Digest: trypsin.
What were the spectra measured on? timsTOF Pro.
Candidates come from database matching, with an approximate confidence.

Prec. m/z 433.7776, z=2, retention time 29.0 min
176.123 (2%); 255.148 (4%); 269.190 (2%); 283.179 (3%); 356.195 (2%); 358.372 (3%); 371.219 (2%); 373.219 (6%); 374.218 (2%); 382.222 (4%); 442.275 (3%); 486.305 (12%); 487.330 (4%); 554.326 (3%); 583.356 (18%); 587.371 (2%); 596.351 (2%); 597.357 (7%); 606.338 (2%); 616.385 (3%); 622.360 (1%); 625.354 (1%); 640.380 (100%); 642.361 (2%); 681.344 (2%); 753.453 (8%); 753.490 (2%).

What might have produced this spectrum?
LIGPLTPR
Assignment confidence: confident, 99%
Close rivals: none

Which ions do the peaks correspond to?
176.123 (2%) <unassigned>; 255.148 (4%) <y2-NH3>; 269.190 (2%) <unassigned>; 283.179 (3%) <y5-H2O^2+>; 356.195 (2%) <y3-NH3>; 358.372 (3%) <unassigned>; 371.219 (2%) <unassigned>; 373.219 (6%) <y3>; 374.218 (2%) <unassigned>; 382.222 (4%) <unassigned>; 442.275 (3%) <unassigned>; 486.305 (12%) <y4>; 487.330 (4%) <unassigned>; 554.326 (3%) <unassigned>; 583.356 (18%) <y5>; 587.371 (2%) <unassigned>; 596.351 (2%) <unassigned>; 597.357 (7%) <unassigned>; 606.338 (2%) <unassigned>; 616.385 (3%) <unassigned>; 622.360 (1%) <y6-H2O>; 625.354 (1%) <unassigned>; 640.380 (100%) <y6>; 642.361 (2%) <unassigned>; 681.344 (2%) <unassigned>; 753.453 (8%) <y7>; 753.490 (2%) <unassigned>.

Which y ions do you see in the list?
y3, y4, y5, y6 and y7.

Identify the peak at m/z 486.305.
m/z 486.305 is assigned as y4, that is, the last 4 residues (LTPR), charge 1+.

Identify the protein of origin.
Lipid A biosynthesis lauroyl acyltransferase, hypothetical (BruAb1_0863, Q57DQ5), residues 53 to 60.

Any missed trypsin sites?
None.